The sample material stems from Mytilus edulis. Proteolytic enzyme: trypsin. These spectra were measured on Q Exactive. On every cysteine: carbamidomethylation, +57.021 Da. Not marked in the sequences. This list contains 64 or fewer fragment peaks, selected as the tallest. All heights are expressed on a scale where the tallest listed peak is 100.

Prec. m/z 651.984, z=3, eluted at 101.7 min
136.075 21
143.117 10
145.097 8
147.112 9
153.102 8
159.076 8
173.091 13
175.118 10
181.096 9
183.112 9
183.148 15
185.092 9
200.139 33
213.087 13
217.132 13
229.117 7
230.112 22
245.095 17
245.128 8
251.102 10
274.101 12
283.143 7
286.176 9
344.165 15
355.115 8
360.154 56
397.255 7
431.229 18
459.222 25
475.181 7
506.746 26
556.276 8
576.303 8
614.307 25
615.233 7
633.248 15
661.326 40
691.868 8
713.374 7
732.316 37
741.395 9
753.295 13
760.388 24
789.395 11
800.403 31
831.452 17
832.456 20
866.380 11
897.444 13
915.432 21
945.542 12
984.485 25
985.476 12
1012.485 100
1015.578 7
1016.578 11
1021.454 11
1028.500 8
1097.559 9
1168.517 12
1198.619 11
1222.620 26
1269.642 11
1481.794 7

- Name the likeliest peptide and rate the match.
  TGDPFDVPIPDSVGCHLK
Certainty: 99%

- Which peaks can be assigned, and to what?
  {"147.112": "y1 +K", "397.255": "y3 +HL", "614.307": "y5 +GC", "713.374": "y6 +V", "800.403": "y7 +S", "915.432": "y8 +D", "1012.485": "y9 +P", "506.746": "y9++", "1222.620": "y11 +PI", "159.076": "b2 +TG", "274.101": "b3 +D", "633.248": "b6 +PFD", "732.316": "b7 +V", "615.233": "b6-H2O", "355.115": "internal-GCH", "360.154": "internal-DPF", "459.222": "internal-PFDV", "475.181": "internal-DPFD", "556.276": "internal-PFDVP"}